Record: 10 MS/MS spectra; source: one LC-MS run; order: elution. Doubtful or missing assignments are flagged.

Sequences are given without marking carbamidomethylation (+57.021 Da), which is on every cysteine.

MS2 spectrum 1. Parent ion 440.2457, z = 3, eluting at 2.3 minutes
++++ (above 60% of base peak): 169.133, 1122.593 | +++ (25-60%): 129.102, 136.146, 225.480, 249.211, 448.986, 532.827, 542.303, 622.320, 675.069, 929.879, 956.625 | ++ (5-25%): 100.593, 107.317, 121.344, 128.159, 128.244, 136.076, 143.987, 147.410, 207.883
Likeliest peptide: none found

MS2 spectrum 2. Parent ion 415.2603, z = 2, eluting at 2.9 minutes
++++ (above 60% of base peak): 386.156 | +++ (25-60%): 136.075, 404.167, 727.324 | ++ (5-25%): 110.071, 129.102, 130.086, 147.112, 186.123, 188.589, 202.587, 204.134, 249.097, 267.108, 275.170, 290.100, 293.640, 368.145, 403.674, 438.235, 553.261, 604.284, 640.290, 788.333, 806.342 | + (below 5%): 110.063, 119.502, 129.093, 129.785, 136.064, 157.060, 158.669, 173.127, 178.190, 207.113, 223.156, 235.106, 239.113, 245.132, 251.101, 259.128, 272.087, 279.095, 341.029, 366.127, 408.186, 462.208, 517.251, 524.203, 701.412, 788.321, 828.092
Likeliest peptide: no reliable match

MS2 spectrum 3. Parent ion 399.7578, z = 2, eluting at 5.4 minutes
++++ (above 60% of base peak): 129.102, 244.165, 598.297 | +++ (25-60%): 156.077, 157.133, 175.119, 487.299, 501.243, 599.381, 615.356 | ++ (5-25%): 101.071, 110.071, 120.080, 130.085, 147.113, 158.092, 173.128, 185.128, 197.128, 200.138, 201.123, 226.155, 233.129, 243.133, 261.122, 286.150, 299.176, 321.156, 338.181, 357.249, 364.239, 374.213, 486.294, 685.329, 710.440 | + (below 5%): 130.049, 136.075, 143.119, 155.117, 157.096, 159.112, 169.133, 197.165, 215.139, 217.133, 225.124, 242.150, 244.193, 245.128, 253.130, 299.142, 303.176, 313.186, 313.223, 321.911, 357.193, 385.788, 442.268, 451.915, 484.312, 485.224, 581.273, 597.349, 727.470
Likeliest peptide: AKLELPK
Confidence: firm, 98%
Calculated mass: 797.5011 Da
Intensity explained: 36%
Annotated peaks: y_1-H2O 129.102, y_2 244.165, y_5 599.381, y_2-H2O 226.155, y_3 357.249, y_1 147.113, y_6-NH3 710.440, y_6++ 364.239, b_2 200.138, y_4 486.294, y_1-NH3 130.085, internal-KLEL 484.312, y_6 727.470, b_4 442.268, b_3 313.223

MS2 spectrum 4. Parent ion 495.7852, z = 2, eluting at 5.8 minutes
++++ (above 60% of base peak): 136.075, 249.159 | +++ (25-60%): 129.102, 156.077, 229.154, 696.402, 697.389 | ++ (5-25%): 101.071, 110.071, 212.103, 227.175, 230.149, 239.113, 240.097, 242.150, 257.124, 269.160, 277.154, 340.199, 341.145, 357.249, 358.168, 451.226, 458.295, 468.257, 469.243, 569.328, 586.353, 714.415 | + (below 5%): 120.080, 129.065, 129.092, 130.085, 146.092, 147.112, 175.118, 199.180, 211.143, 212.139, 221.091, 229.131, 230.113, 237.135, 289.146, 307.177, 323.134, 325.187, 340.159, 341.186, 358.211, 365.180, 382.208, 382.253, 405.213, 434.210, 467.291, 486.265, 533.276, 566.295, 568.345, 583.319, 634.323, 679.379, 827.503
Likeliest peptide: unknown

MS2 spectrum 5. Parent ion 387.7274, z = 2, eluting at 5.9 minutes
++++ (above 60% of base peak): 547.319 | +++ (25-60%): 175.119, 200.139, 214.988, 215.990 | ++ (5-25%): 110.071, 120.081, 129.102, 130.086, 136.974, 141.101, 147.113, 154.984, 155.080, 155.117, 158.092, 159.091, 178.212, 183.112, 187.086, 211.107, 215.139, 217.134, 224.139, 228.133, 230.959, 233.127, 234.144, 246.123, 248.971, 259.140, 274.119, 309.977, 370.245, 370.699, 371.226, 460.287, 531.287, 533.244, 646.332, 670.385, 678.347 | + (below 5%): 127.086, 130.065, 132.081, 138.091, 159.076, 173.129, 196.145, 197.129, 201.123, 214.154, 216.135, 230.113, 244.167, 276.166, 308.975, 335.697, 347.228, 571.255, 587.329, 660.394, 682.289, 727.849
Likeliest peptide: NLSALTR
Confidence: good, 85%
Calculated mass: 773.4396 Da
Intensity explained: 33%
Annotated peaks: y_5 547.319, a_2 200.139, y_1 175.119, y_4 460.287, y_2-NH3 259.140, b_2 228.133, y_1-NH3 158.092, b_2-NH3 211.107, y_2 276.166

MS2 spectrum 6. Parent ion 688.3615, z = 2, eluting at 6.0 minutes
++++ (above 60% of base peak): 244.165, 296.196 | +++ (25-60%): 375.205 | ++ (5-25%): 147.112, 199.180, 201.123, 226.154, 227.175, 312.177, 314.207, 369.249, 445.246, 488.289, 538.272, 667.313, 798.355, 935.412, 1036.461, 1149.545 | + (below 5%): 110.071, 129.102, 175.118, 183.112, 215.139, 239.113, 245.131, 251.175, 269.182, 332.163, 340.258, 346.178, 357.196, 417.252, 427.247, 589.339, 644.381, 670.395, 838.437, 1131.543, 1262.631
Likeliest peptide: LILTHMEPEHR
Confidence: firm, 99%
Calculated mass: 1374.7078 Da
Intensity explained: 25%
Annotated peaks: y_7 935.412, y_8 1036.461, y_6 798.355, y_9 1149.545, y_4 538.272, a_2 199.180, y_2 312.177, b_2 227.175, y_5 667.313, y_1 175.118, imm. H 110.071, y_10 1262.631, b_3 340.258, y_9-H2O 1131.543

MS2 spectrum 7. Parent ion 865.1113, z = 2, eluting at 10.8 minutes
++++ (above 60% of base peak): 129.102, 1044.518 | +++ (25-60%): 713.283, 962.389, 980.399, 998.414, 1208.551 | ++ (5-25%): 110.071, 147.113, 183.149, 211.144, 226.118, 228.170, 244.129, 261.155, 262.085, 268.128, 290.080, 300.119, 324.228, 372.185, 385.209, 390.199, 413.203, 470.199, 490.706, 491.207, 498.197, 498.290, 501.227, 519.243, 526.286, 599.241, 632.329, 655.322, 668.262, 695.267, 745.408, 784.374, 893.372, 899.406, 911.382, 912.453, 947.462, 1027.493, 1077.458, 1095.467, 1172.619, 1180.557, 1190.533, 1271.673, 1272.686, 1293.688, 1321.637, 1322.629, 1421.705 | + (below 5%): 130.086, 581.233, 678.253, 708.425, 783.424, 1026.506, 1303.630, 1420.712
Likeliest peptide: unknown

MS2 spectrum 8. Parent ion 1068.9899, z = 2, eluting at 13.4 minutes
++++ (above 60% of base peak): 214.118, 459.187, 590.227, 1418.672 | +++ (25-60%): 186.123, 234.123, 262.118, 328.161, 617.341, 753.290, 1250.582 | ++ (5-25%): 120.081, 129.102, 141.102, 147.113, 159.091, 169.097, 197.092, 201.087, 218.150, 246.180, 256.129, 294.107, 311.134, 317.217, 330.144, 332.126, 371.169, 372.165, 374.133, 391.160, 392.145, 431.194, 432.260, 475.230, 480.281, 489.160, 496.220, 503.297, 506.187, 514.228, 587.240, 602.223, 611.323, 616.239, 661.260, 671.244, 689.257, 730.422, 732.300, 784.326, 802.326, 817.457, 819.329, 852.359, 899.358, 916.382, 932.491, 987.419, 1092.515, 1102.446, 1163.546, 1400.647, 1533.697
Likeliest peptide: NVNFEDPASACDSINAWVK
Confidence: firm, 99%
Calculated mass: 2135.9582 Da
Intensity explained: 62%
Annotated peaks: y_13 1418.672, b_2 214.118, a_2 186.123, b_3 328.161, internal-NF-CO 234.123, internal-NF 262.118, y_5 617.341, y_11 1250.582, y_7 817.457, y_9 1092.515, y_10 1163.546, y_3 432.260, internal-PASACD 602.223, b_4 475.230, y_4 503.297, imm. F 120.081, internal-NFE 391.160, internal-NFED 506.187, y_14 1533.697, y_1 147.113, imm. W 159.091, y_2 246.180, b_3-NH3 311.134, internal-PA 169.097, internal-FED 392.145, internal-NAW 372.165, y_8 932.491, b_5-NH3 587.240, internal-PA-CO 141.102, b_2-NH3 197.092, internal-FED-H2O 374.133, y_1-H2O 129.102, y_6 730.422, internal-PAS 256.129

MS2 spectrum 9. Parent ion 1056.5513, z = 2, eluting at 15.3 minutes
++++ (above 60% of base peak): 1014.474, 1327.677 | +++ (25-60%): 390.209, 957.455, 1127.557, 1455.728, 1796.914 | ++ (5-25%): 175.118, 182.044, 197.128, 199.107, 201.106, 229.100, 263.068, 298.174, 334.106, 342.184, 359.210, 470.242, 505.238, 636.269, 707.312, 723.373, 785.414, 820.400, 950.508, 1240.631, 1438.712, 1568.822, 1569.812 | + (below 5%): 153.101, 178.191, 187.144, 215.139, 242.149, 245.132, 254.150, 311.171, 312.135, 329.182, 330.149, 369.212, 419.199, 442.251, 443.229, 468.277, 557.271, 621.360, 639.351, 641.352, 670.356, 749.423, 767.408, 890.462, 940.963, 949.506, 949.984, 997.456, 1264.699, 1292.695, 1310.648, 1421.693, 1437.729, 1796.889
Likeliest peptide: LTTPMLQSLLGHLAMDSQR
Confidence: firm, 99%
Calculated mass: 2111.0867 Da
Intensity explained: 87%
Annotated peaks: y_9 1014.474, y_12 1327.677, y_10 1127.557, y_3 390.209, y_16 1796.914, y_13 1455.728, y_8 957.455, y_6 707.312, y_11 1240.631, internal-PM 229.100, y_7 820.400, internal-PML 342.184, internal-PMLQ 470.242, internal-MDS 334.106, b_3-H2O 298.174, y_13-NH3 1438.712, internal-PM-CO 201.106, b_2-H2O 197.128, y_5 636.269, y_1 175.118, y_4 505.238, b_7 785.414, y_14 1568.822, internal-TP 199.107, internal-TPM-H2O 312.135, internal-LQS 329.182, y_9-NH3 997.456, internal-TPM 330.149, internal-PMLQS 557.271, internal-PMLQSL 670.356, y_17-NH3++ 940.963, internal-LQ 242.149, a_2 187.144, b_6-H2O 639.351, y_13-H2O 1437.729, b_2 215.139, b_7-H2O 767.408, y_16-NH3++ 890.462, internal-LQS-H2O 311.171, internal-TPML 443.229, y_12-NH3 1310.648, b_12 1292.695, a_12 1264.699, internal-ML 245.132

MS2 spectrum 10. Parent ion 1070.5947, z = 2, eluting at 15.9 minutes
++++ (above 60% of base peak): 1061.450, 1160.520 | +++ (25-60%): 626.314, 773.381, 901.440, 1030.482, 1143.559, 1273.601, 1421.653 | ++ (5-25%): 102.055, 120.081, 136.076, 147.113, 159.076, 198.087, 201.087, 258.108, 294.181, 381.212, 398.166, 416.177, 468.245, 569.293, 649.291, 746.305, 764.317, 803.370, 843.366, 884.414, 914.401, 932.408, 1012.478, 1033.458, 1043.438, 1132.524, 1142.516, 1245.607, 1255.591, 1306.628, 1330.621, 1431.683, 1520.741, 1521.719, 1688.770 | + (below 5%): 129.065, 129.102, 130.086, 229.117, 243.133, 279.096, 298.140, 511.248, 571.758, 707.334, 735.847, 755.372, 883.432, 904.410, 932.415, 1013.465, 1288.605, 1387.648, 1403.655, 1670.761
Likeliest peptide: unidentified

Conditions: Enzyme used for proteolysis: trypsin. Measurements were performed with Orbitrap Fusion Lumos as the instrument.